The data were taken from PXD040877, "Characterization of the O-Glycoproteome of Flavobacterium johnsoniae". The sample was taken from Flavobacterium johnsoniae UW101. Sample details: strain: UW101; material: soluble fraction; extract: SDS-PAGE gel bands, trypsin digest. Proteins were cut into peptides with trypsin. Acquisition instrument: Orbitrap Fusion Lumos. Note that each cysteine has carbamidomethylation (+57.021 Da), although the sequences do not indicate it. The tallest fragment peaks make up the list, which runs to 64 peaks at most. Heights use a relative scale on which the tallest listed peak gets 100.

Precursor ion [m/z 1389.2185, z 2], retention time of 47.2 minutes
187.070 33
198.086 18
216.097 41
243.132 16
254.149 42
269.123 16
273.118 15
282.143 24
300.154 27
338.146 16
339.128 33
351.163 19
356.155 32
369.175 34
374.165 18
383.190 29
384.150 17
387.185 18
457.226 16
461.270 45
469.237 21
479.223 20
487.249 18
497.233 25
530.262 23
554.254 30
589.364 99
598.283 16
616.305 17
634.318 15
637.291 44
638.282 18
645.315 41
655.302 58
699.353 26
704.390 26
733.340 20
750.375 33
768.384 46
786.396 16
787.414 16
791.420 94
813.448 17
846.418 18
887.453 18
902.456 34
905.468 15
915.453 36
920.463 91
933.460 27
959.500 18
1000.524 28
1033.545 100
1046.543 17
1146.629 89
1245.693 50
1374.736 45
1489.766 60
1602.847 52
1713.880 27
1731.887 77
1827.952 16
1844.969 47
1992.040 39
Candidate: EGISQGTLFIEIDEVLLESDKTNVK
Probability correct: 99%
Calculated mass: 2776.4382 Da | Mass error: -5.7 ppm | Backbone bonds with an ion: 17 of 24 | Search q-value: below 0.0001
Peaks accounted for:
187.070 33 b2
198.086 18 internal-SQ-H2O
216.097 41 internal-SQ
243.132 16 internal-IE
254.149 42 ?
269.123 16 ?
273.118 15 internal-SQG
282.143 24 b3-H2O
300.154 27 b3
338.146 16 ?
339.128 33 ?
351.163 19 ?
356.155 32 ?
369.175 34 b4-H2O
374.165 18 internal-SQGT
383.190 29 ?
384.150 17 ?
387.185 18 b4
457.226 16 internal-IDEV
461.270 45 y4
469.237 21 ?
479.223 20 ?
487.249 18 ?
497.233 25 b5-H2O
530.262 23 ?
554.254 30 b6-H2O
589.364 99 y5
598.283 16 ?
616.305 17 ?
634.318 15 ?
637.291 44 ?
638.282 18 ?
645.315 41 ?
655.302 58 b7-H2O
699.353 26 ?
704.390 26 y6
733.340 20 ?
750.375 33 ?
768.384 46 b8-H2O
786.396 16 b8
787.414 16 ?
791.420 94 y7
813.448 17 ?
846.418 18 ?
887.453 18 ?
902.456 34 y8-H2O
905.468 15 a9
915.453 36 b9-H2O
920.463 91 y8
933.460 27 b9
959.500 18 ?
1000.524 28 ?
1033.545 100 y9
1046.543 17 b10
1146.629 89 y10
1245.693 50 y11
1374.736 45 y12
1489.766 60 y13
1602.847 52 y14
1713.880 27 y15-H2O
1731.887 77 y15
1827.952 16 y16-NH3
1844.969 47 y16
1992.040 39 y17